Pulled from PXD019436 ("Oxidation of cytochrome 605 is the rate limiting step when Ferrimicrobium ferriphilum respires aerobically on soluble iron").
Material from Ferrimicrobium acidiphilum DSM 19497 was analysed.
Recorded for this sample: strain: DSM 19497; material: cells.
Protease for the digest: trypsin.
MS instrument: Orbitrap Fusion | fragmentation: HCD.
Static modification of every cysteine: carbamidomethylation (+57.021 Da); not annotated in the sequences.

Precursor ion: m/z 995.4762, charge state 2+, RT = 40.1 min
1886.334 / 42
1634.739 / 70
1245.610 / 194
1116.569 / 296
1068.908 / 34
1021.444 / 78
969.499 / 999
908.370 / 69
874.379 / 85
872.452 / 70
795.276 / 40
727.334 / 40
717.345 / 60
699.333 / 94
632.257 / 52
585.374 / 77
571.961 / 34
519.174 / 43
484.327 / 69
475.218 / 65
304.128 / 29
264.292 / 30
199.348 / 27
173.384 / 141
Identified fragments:
484.327,y4
585.374,y5 +T
872.452,y8 +GDD
969.499,y9 +P
1116.569,y10 +F
1245.610,y11 +E
1634.739,y14 +N[Ammonia-loss]EY
874.379,b7
1021.444,b8 +F
727.334,b6-H2O
519.174,int(N[Ammonia-loss]EYE)
Shortlist:
1) ELLN[Ammonia-loss]EYEFPGDDTPIVR [0.35]
Precursor neutral mass: 1988.938 Da